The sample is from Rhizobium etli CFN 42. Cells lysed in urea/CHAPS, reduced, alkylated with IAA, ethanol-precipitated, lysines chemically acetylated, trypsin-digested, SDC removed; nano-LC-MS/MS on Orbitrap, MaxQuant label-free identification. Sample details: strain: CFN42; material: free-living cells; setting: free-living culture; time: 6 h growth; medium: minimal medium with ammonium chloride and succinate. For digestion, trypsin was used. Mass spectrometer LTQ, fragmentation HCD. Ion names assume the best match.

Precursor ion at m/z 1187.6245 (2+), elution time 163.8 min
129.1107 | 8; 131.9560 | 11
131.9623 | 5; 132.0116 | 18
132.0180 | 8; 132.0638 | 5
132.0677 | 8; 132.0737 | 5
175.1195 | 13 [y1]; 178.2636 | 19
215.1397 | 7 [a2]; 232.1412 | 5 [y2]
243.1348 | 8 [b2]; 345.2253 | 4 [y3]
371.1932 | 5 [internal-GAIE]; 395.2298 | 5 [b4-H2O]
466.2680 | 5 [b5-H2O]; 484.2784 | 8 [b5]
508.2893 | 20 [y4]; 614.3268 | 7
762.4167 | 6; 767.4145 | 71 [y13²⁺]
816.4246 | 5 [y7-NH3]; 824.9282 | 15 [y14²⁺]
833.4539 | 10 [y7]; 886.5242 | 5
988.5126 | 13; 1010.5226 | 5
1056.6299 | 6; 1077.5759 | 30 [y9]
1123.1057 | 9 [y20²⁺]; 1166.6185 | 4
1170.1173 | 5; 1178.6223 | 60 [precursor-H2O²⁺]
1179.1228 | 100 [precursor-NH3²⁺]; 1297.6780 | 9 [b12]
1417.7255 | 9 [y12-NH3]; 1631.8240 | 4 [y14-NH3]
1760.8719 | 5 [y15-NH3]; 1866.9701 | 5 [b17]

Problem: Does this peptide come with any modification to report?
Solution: No, none.

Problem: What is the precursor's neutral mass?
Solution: Mass (neutral) 2373.234 Da, computed as (m/z − 1.00728) × 2.

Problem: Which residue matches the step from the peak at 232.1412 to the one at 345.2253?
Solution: Difference 113.0841, in line with leucine or isoleucine (L/I) (residue mass 113.0841).

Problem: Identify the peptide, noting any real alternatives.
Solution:
1. ELLGAIEDVSNRPFPVEYIGR (0.99)

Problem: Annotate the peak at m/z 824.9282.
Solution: Assignment for m/z 824.9282: y14²⁺, i.e. the last 14 residues (DVSNRPFPVEYIGR), charge 2+.